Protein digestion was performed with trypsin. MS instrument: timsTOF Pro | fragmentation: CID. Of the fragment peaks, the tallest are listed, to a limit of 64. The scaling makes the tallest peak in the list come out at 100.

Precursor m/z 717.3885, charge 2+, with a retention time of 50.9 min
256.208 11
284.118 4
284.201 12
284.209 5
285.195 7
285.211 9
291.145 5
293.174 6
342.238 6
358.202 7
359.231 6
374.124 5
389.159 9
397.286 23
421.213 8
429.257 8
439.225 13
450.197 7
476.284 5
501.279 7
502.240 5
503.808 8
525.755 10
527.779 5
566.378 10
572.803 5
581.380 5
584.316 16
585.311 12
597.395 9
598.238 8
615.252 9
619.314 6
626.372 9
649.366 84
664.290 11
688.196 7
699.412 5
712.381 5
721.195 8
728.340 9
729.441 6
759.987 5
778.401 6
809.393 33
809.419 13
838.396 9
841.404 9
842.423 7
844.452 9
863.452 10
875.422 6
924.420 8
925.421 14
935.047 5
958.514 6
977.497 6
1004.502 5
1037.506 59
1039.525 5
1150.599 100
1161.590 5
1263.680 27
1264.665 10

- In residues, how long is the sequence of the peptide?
  The peptide has 11 residues.

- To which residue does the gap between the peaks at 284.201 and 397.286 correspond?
  The interval measures 113.085 and matches leucine or isoleucine (L/I), residue mass 113.084.

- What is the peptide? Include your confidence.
  (+57.02)-IILLDC(+57.02)PLEYK
Confidence: 0.90

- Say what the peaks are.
  y3 +EYK at 439.225; y5 +PL at 649.366; y6 +C(+57.02) at 809.393; y7 +D at 924.420; y8 +L at 1037.506; y9 +L at 1150.599; y10 +I at 1263.680; b2 +(+57.02)-II at 284.201; b3 +L at 397.286; y3-18 at 421.213; a2 at 256.208; internal LLDC(+57.02) at 502.240

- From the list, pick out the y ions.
  y3, y5, y6, y7, y8, y9 and y10.